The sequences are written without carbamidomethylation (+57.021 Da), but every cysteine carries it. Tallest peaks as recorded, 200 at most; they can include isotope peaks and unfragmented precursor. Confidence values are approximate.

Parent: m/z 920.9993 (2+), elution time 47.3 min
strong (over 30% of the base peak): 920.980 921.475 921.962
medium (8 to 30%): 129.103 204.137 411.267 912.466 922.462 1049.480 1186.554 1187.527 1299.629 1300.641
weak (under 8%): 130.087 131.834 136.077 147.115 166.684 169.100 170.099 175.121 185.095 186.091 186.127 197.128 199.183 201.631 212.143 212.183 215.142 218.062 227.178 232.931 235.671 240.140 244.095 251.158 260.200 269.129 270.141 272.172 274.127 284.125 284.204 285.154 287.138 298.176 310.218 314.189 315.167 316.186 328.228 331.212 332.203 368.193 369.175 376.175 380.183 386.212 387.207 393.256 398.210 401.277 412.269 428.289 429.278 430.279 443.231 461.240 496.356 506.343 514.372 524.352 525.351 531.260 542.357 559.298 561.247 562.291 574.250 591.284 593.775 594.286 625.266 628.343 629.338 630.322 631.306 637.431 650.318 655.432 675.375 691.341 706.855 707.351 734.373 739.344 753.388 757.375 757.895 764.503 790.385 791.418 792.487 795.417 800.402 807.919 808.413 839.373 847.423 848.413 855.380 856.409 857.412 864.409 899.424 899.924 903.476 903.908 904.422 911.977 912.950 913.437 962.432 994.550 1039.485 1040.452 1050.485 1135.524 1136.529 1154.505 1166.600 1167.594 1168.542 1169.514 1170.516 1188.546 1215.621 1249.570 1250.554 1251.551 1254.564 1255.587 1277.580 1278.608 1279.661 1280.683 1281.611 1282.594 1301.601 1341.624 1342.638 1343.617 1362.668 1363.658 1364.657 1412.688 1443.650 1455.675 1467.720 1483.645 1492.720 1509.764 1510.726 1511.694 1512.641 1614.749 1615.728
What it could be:
1. LLTTILHSDGDLTEQGK, very strong, 99%
PTMs: none
Monoisotopic mass: 1839.9578 Da
Mass error: +14.2 ppm
Backbone bonds with an ion: 15 of 16
Taxon: Homo sapiens
Annotation: y1-H2O (129.10), y1-NH3 (130.09), y1 (147.12), int(QG) (186.09), y2-H2O (186.13), int(LT-H2O) (197.13), a2 (199.18), y2 (204.14), int(LT) (215.14), b2 (227.18), b3-H2O (310.22), y3-NH3 (315.17), b3 (328.23), a4 (401.28), b4-H2O (411.27), b4-H2O iso1 (412.27), b4 (429.28), b4 iso1 (430.28), y4-H2O (443.23), y4 (461.24), b5-H2O (524.35), b5-H2O iso1 (525.35), b5 (542.36), y5 (562.29), y11^2 (593.78), b6-H2O (637.43), y12^2 (650.32), b6 (655.43), y6 (675.38), y13^2 (706.86), y13^2 iso1 (707.35), y14^2 (757.38), y7 (790.39), b7 (792.49), y15^2 (807.92), y15^2 iso1 (808.41), y8 (847.42), parent-H2O^2 (911.98), parent-NH3^2 (912.47), y9 (962.43), b9 (994.55), y10 (1049.48), y10 iso1 (1050.49), b11 (1166.60), b11 iso1 (1167.59), y11-H2O (1168.54), y11-NH3 (1169.51), y11-NH3 iso1 (1170.52), y11 (1186.55), y12-H2O (1281.61), y12-NH3 (1282.59), y12 (1299.63), y12 iso1 (1300.64), y13 (1412.69), b14 (1509.76)

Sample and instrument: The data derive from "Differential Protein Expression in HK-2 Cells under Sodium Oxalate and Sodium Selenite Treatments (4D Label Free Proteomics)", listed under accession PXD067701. This one is from Homo sapiens. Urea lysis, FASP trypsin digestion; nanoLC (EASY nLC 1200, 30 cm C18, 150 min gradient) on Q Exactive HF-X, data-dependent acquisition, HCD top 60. Experimental condition: strain: HK-2; material: cells. Digestion was done with trypsin. MS2 fragmentation method: HCD.